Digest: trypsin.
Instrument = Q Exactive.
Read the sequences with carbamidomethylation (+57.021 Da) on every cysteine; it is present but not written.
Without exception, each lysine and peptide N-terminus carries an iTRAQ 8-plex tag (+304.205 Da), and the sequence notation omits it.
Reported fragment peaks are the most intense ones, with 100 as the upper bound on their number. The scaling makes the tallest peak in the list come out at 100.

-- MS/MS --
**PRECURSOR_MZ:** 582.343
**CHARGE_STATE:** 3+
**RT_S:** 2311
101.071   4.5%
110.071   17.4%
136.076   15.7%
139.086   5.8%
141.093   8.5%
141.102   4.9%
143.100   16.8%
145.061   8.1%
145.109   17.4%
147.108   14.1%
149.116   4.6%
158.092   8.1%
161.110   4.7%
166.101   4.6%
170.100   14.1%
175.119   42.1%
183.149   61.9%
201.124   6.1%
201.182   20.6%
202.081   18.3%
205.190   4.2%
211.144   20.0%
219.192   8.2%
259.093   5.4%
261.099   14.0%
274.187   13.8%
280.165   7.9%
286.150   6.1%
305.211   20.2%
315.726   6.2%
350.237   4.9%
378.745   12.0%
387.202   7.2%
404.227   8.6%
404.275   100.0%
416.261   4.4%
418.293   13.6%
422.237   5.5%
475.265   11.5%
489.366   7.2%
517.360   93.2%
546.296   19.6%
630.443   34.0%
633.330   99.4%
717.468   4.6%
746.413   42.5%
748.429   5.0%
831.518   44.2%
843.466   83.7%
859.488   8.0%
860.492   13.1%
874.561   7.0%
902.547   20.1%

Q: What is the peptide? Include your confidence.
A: VLLSGGAPLSAATQR
Match probability: 0.99

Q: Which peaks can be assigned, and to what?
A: 101.071: Imm-Q, 145.061: int(SG), 158.092: y1-NH3, 175.119: y1, 183.149: int(PL-CO), 201.124: int(LS), 202.081: int(SGG), 211.144: int(PL), 286.150: y2-NH3, 305.211: intact tag, 387.202: y3-NH3, 404.227: y3, 404.275: b1, 422.237: y8²⁺, 475.265: y4, 489.366: a2, 517.360: b2, 546.296: y5, 630.443: b3, 633.330: y6, 717.468: b4, 746.413: y7, 831.518: b6, 843.466: y8, 874.561: a7, 902.547: b7

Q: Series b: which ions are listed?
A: b1, b2, b3, b4, b6 and b7.